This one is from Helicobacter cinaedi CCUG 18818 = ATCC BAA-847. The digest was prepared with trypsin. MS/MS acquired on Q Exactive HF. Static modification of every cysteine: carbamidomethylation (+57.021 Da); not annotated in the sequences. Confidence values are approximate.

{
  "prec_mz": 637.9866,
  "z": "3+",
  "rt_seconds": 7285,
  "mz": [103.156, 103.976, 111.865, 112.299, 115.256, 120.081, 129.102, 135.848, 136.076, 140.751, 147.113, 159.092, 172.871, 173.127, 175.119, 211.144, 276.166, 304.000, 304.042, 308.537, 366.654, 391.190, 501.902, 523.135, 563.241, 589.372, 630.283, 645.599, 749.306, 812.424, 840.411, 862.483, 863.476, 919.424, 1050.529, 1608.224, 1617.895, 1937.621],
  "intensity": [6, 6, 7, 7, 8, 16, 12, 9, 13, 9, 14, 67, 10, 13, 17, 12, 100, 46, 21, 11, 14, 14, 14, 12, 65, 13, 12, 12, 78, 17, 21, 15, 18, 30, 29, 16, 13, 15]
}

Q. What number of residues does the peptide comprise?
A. The peptide is 17 residues long.

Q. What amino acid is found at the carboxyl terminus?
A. The residue is arginine (R).

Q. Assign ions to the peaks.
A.
175.119,y1 +R
276.166,y2 +T
391.190,y3 +D
563.241,y5 +GD
919.424,y8 +GIW
211.144,b2 +LP
589.372,b6
862.483,b8 +CL
366.654,y6-17^2
159.092,W immonium

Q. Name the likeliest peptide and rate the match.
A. LPLPPACLMGIWGDDTR (prob. 99%)

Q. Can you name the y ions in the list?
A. y1, y2, y3, y5 and y8.

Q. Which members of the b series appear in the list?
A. b2, b6 and b8.

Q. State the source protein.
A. AMP-binding enzyme (HCBAA847_1787, A0AAI8MQ43), residues 445 to 461.

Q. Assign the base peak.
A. The m/z 276.166 peak is y2, meaning the last 2 residues (TR), charge 1+.